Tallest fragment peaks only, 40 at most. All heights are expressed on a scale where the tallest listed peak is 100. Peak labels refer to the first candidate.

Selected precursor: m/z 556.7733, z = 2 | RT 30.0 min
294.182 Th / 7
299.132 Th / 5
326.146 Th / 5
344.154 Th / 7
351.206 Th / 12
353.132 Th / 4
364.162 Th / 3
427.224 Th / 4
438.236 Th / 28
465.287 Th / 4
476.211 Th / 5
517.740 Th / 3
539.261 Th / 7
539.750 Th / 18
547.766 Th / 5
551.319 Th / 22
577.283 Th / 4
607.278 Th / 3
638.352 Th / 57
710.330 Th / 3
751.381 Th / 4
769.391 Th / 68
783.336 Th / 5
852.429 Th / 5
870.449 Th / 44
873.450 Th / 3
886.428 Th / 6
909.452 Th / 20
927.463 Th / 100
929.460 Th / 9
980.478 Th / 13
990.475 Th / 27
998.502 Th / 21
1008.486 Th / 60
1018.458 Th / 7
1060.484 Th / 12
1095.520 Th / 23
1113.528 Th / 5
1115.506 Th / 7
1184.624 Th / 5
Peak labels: y9 at 927.463 | y7 at 769.391 | y6 at 638.352 | y8 at 870.449 | y4 at 438.236 | y5 at 551.319 | y10 at 998.502 | y9-H2O at 909.452 | y10-H2O at 980.478 | y3 at 351.206 | y2 at 294.182 | b4 at 344.154 | b4-H2O at 326.146 | y8-H2O at 852.429 | prec-H2O++ at 547.766 | y7-H2O at 751.381
Best candidate: NAGTMSLSGFK
Chance of being right: 99%
Also possible: n/a
Modified residues: none; Theoretical neutral mass: 1111.5332 Da; Precursor mass error: -1.0 ppm; Intensity explained: 64%; Observed mass: 1111.532 Da

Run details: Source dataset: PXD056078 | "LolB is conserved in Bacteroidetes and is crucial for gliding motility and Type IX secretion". The sample was obtained from Flavobacterium johnsoniae. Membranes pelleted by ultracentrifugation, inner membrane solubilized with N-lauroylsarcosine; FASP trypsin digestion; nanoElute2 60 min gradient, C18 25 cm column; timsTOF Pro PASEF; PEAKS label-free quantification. Digestion was done with trypsin. Spectra were acquired on timsTOF Pro.